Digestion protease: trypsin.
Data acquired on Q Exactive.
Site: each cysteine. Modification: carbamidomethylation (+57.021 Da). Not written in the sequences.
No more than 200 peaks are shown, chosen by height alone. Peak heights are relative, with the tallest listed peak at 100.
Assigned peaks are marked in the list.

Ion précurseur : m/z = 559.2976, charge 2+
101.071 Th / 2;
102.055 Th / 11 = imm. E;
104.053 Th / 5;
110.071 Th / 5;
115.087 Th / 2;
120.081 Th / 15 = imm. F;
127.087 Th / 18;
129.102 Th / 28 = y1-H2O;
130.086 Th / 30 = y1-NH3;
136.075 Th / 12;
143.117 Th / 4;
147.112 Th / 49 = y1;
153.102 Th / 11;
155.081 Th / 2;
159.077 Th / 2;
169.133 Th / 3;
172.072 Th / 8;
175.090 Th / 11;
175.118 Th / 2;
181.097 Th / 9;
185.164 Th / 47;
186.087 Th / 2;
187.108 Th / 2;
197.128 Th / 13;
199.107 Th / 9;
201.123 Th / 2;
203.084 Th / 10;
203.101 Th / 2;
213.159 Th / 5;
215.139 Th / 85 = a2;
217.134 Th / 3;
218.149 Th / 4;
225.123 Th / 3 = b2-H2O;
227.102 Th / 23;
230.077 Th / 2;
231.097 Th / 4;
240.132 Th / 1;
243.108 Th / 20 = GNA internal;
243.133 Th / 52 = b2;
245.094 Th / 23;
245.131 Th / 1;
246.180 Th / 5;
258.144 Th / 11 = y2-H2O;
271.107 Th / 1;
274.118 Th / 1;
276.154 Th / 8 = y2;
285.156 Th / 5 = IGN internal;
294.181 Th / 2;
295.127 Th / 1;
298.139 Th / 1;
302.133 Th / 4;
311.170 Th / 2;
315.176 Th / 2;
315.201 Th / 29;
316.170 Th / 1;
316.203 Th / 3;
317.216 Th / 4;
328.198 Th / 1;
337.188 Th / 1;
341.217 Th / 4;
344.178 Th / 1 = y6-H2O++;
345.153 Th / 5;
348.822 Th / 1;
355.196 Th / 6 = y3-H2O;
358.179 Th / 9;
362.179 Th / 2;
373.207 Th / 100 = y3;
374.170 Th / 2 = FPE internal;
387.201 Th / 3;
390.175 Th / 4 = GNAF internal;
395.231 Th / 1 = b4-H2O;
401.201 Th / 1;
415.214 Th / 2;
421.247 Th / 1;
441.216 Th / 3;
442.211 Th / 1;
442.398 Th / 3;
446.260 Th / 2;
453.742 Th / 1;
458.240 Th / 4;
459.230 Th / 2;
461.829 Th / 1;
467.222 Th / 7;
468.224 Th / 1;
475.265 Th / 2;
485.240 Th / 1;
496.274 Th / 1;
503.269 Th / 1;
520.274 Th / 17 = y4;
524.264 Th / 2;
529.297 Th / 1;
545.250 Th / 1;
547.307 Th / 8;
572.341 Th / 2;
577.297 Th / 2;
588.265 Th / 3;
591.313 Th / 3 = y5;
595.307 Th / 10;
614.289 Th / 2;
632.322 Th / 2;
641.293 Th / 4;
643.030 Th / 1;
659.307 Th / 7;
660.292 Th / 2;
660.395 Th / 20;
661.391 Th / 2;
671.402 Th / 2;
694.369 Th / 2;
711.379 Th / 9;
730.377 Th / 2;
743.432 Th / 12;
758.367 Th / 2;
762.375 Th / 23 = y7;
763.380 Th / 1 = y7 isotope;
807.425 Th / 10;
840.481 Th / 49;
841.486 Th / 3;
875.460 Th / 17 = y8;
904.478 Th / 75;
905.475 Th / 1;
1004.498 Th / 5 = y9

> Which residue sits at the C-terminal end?
That is lysine (K).

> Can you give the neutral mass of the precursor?
Result 1116.581 Da; calc: (m/z − 1.00728) × 2.

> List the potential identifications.
  IEIGNAFPEK (confident)
Probable co-eluting peptide: VLPM(ox)LTEAVK, charge 2, m/z 558.82; its peaks: b2 213.159, y2 246.180, y3 317.216, y4 446.260, y5 547.307, y7 807.425, y8 904.478